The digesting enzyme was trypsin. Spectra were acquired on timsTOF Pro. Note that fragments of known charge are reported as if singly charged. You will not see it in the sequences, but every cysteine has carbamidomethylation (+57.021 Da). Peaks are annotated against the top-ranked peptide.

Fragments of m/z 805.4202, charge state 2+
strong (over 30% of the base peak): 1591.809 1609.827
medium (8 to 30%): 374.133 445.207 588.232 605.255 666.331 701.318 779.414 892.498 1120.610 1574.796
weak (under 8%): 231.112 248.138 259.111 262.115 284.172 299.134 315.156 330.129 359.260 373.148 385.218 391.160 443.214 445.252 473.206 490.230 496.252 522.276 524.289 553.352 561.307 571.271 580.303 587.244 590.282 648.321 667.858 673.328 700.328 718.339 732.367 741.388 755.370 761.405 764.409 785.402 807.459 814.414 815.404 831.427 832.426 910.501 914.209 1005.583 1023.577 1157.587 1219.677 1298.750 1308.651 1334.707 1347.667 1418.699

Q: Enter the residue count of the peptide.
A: Number of residues: 14.

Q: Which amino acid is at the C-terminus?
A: Residue: lysine (K).

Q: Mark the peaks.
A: 284.17 = y2, 385.22 = y3, 522.28 = y4, 666.33 = y6, 779.41 = y7, 892.50 = y8, 1005.58 = y9, 1120.61 = y10, 1219.68 = y11, 1334.71 = y12, 667.86 = y12^2+, 741.39 = y13^2+, 391.16 = b3, 490.23 = b4, 605.26 = b5, 718.34 = b6, 831.43 = b7, 732.37 = b13^2+, 648.32 = y6-H2O, 761.41 = y7-H2O, 259.11 = b2-NH3, 373.15 = b3-H2O, 374.13 = b3-NH3, 473.21 = b4-NH3, 587.24 = b5-H2O, 588.23 = b5-NH3, 700.33 = b6-H2O, 701.32 = b6-NH3, 1308.65 = b12-H2O, 248.14 = a2, 1609.83 = precursor, 330.13 = int(DVD), 443.21 = int(DVDI)

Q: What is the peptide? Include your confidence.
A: QFDVDILISGHTHK
Confidence in the match: 99%

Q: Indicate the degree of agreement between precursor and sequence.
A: With a calculated m/z of 805.4203, the error comes to -0.1 ppm.

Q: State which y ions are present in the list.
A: y2, y3, y4, y6, y7, y8, y9, y10, y11, y12 and y13.

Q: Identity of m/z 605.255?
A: m/z 605.255 is identified as b5, representing the first 5 residues (QFDVD), charge 1+.